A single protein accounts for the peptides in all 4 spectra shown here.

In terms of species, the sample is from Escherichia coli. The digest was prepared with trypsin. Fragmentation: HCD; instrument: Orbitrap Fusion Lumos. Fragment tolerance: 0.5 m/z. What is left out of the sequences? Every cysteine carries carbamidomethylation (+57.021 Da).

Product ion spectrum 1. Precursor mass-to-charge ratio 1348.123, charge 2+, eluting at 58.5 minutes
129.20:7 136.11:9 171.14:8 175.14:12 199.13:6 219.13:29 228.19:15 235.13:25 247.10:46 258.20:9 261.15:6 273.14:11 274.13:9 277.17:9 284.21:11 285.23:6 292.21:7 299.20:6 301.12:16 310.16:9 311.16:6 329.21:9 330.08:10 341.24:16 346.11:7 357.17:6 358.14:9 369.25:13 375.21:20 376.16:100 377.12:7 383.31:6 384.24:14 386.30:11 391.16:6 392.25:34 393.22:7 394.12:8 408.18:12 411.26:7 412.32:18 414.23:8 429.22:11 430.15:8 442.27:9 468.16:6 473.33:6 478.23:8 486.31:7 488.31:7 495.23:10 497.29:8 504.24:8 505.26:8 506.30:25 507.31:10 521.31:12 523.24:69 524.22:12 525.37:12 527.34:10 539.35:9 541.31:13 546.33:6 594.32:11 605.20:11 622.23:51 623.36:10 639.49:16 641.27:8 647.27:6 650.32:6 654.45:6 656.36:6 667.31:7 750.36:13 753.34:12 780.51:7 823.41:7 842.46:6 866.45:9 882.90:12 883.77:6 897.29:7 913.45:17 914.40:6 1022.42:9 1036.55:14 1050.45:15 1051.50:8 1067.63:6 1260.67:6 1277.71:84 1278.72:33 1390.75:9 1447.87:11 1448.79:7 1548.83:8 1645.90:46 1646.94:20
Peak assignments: 136.11 (imm(Y)); 175.14 (y_1); 219.13 (a_2); 247.10 (b_2); 358.14 (b_3-H2O); 375.21 (y_3-NH3); 376.16 (b_3); 377.12 (b_3 isotope); 392.25 (y_3); 393.22 (y_3 isotope); 495.23 (a_4); 504.24 (y_4-NH3); 505.26 (b_4-H2O); 521.31 (y_4); 523.24 (b_4); 524.22 (b_4 isotope); 594.32 (a_5); 605.20 (y_5-NH3 or b_5-NH3); 622.23 (y_5 or b_5); 639.49 (y_12^2+); 750.36 (b_6); 753.34 (y_6); 823.41 (y_16^2+); 866.45 (y_7); 913.45 (b_7); 914.40 (b_7 isotope); 1022.42 (a_8); 1036.55 (y_9); 1050.45 (b_8); 1051.50 (b_8 isotope); 1260.67 (y_12-NH3); 1277.71 (y_12); 1278.72 (y_12 isotope); 1390.75 (y_13); 1447.87 (y_14); 1448.79 (y_14 isotope); 1548.83 (y_15); 1645.90 (y_16); 1646.94 (y_16 isotope)
Ranking:
1. DMEFVQYHPTGLPGSGILMTEGCR - confident, 99%

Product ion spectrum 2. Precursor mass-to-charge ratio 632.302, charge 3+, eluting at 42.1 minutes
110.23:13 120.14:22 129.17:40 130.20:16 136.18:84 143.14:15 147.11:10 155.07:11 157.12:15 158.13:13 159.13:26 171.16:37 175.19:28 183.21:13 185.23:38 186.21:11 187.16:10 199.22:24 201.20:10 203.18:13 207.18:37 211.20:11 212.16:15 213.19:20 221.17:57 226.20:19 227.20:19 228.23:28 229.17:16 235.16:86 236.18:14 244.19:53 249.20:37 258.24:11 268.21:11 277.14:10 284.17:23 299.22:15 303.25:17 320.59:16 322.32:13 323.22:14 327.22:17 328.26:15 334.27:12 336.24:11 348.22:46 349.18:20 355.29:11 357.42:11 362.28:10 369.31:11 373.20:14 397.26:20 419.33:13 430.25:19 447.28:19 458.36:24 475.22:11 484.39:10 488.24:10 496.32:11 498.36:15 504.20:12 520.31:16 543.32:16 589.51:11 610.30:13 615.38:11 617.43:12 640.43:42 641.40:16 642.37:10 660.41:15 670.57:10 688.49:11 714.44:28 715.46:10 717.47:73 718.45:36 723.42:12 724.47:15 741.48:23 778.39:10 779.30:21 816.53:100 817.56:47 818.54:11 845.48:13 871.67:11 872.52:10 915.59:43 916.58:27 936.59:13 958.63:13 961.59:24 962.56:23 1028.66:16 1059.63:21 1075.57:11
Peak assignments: 129.17 (y_1-H2O); 136.18 (imm(Y)); 147.11 (y_1); 226.20 (y_2-H2O); 244.19 (y_2); 249.20 (a_2); 277.14 (b_2); 373.20 (y_3); 430.25 (y_4); 484.39 (y_9^2+); 520.31 (b_4); 543.32 (y_5); 640.43 (y_6); 641.40 (y_6 isotope); 688.49 (y_13^2+); 741.48 (y_7)
Ranking:
1. YLQDYGMGPETPLGEPK - confident, 99%

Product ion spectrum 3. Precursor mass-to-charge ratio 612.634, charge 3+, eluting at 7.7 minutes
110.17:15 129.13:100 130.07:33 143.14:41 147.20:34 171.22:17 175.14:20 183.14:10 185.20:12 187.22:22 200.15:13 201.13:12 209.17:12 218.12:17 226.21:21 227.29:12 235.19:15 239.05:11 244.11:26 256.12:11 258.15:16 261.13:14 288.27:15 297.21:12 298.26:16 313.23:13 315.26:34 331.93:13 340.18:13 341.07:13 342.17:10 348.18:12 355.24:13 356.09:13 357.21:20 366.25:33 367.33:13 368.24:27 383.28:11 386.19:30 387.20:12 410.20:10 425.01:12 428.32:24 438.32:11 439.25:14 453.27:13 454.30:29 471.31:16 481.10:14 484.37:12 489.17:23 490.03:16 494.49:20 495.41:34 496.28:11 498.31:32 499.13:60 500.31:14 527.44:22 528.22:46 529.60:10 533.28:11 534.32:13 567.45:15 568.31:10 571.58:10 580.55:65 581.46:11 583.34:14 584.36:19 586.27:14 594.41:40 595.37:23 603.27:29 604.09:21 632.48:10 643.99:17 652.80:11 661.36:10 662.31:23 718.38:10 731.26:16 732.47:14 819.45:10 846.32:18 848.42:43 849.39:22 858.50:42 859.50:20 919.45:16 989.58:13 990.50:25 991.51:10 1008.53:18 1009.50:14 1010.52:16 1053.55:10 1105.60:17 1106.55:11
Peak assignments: 129.13 (a_1 or y_1-H2O); 147.20 (y_1); 244.11 (y_2-NH3); 256.12 (b_2); 261.13 (y_2); 331.93 (b_6^2+); 366.25 (y_7^2+); 533.28 (b_5); 586.27 (y_6-NH3); 603.27 (y_6); 652.80 (b_13^2+ or y_13^2+); 662.31 (b_6); 848.42 (b_8); 849.39 (b_8 isotope); 919.45 (b_9); 990.50 (b_10); 991.51 (b_10 isotope); 1105.60 (b_11); 1106.55 (b_11 isotope)
Ranking:
1. RVYGGEADAADKAEAANK - confident, 99%

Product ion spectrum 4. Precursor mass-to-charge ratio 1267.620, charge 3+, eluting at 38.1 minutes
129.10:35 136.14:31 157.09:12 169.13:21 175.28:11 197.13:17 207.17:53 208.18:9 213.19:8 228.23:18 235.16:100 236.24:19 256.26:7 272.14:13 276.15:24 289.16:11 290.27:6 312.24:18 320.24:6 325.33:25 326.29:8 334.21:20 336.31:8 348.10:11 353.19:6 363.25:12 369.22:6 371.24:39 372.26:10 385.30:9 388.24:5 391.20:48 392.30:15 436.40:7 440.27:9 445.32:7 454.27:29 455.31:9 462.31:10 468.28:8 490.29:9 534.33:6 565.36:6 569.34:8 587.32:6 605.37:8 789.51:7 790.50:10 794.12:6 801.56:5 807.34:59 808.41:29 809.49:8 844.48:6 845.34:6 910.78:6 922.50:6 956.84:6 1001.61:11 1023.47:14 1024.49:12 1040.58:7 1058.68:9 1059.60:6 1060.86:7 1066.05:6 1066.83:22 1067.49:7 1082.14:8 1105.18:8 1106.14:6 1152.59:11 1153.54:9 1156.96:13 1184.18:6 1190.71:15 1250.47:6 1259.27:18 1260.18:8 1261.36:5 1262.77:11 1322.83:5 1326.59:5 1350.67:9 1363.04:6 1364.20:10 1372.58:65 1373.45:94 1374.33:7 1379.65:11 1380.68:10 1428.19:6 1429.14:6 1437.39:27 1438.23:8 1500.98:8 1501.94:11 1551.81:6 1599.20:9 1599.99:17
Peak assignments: 136.14 (imm(Y)); 157.09 (y_1-H2O); 207.17 (a_2); 235.16 (b_2); 276.15 (y_2); 334.21 (b_3); 363.25 (a_4); 388.24 (y_3-NH3); 391.20 (b_4); 392.30 (b_4 isotope); 462.31 (a_5); 490.29 (b_5); 565.36 (y_4); 587.32 (b_6-H2O); 605.37 (b_6); 801.56 (b_8); 807.34 (y_6); 808.41 (y_6 isotope); 922.50 (y_7); 1023.47 (y_8); 1040.58 (b_10-H2O); 1058.68 (b_10); 1059.60 (b_10 isotope); 1082.14 (y_19-H2O^2+); 1152.59 (y_9); 1153.54 (y_9 isotope); 1156.96 (y_31^3+); 1372.58 (y_24^2+); 1379.65 (y_12); 1380.68 (y_12 isotope); 1500.98 (y_26^2+); 1599.20 (y_28^2+)
Ranking:
1. AYVGVDPVKEPIPVRPTAHYTMGGIETDQNCETR - confident, 99%

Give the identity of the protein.
Fumarate reductase flavoprotein subunit (frdA, P00363).

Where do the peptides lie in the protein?
DMEFVQYHPTGLPGSGILMTEGCR (226-249), YLQDYGMGPETPLGEPK (263-279), AYVGVDPVKEPIPVRPTAHYTMGGIETDQNCETR (338-371), RVYGGEADAADKAEAANK (579-596).

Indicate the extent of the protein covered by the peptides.
93 out of 602 residues (15%).